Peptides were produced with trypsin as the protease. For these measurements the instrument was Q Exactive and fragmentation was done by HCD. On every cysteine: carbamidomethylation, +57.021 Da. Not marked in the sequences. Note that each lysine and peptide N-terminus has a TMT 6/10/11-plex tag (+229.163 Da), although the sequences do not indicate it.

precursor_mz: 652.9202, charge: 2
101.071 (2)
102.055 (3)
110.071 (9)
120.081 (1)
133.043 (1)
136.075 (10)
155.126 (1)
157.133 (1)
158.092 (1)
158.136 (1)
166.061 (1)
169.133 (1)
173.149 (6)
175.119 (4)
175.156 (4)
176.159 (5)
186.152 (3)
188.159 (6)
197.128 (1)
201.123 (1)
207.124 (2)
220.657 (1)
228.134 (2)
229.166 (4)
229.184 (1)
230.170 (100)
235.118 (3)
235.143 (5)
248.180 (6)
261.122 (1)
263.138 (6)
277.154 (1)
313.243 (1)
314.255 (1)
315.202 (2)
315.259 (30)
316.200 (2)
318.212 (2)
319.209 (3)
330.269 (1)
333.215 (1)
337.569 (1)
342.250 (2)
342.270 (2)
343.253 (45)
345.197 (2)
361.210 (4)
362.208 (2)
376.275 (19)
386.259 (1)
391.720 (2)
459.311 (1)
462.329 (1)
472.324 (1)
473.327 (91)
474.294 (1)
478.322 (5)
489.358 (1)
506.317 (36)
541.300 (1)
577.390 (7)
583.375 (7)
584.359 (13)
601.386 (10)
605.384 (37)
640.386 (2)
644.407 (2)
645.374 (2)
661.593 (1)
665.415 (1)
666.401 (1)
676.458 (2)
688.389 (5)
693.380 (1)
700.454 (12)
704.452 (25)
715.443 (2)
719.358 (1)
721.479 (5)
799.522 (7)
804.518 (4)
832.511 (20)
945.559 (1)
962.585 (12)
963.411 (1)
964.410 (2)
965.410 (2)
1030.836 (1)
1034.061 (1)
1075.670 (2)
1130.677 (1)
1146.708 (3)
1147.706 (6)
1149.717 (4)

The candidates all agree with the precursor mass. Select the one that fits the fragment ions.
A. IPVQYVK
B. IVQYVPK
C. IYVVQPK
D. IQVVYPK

Pick C, IYVVQPK. The b and y ions that match come to 3 for A, 5 for B, 11 for C and 5 for D.

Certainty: firm, 99%
Assigned peaks:
ion	m/z
tag ion	230.170
y2	473.327
b1	343.253
b3	605.384
b2	506.317
a1	315.259
b4	704.452
b5	832.511
y1	376.275
y3-NH3	584.359
y6	962.585
y4	700.454
Imm-Y	136.075
y3	601.386
a3	577.390
y5	799.522
y3-H2O	583.375
internal YV	263.138
a2	478.322
internal YV-CO	235.143
a5	804.518
internal VQ	228.134
a4	676.458
Imm-Q	101.071
parent-NH3^2	644.407
internal YVV	362.208
y6-NH3	945.559